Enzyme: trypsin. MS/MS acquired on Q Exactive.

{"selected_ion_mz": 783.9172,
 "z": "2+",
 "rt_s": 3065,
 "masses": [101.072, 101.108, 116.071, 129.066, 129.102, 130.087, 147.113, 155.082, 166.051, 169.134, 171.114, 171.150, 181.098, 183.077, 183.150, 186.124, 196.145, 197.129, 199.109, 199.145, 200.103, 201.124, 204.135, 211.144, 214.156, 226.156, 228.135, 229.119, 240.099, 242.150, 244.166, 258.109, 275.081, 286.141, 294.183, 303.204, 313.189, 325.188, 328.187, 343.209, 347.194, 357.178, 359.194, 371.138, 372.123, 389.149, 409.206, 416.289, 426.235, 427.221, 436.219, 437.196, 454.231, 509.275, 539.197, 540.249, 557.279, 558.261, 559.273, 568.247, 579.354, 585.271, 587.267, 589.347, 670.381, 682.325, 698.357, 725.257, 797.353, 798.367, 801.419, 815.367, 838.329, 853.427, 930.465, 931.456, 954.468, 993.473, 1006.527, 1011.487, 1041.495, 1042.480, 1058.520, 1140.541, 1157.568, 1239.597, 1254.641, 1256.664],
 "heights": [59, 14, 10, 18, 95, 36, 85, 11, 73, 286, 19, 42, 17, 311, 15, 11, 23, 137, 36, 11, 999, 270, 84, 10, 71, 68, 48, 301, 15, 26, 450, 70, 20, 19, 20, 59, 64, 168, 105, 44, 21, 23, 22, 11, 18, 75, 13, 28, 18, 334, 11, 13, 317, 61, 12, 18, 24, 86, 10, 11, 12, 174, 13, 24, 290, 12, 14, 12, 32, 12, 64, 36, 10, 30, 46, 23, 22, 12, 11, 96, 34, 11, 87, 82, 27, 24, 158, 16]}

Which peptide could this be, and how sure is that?
AQIPVQEMPTLDPK
Confidence: 99%
Competing matches: nothing close

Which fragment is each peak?
200.103 (b2); 244.166 (y2); 427.221 (int(PTLD)); 454.231 (int(PVQE)); 183.077 (b2-NH3); 229.119 (int(LD)); 670.381 (y6); 169.134 (int(PV-CO)); 201.124 (int(LD-CO)); 585.271 (int(PVQEM)); 325.188 (int(PVQ)); 1254.641 (y11); 197.129 (int(PV)); 129.102 (y1-H2O); 1058.520 (y9); 147.113 (y1); 389.149 (int(QEM)); 214.156 (int(QI-CO)); 258.109 (int(QE)); 226.156 (y2-H2O); 313.189 (b3); 801.419 (y7); 101.072 (imm Q); 228.135 (int(VQ)); 930.465 (y8); 199.109 (int(PT)); 130.087 (y1-NH3); 1041.495 (y9-NH3); 242.150 (int(QI)); 357.178 (int(VQE)); 359.194 (y3); 171.114 (int(PT-CO)); 181.098 (int(PT-H2O)); 240.099 (int(QE-H2O)); 183.150 (int(IP-CO)); 101.108 (imm K); 682.325 (int(PVQEMP)); 371.138 (int(QEM-H2O)); 211.144 (int(IP))

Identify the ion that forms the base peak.
You are looking at b2 at m/z 200.103, which corresponds to the first 2 residues (AQ), charge 1+.

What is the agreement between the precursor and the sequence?
We calculate m/z 783.9134, so the error is +4.8 ppm.

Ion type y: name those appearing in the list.
y1, y2, y3, y6, y7, y8, y9 and y11.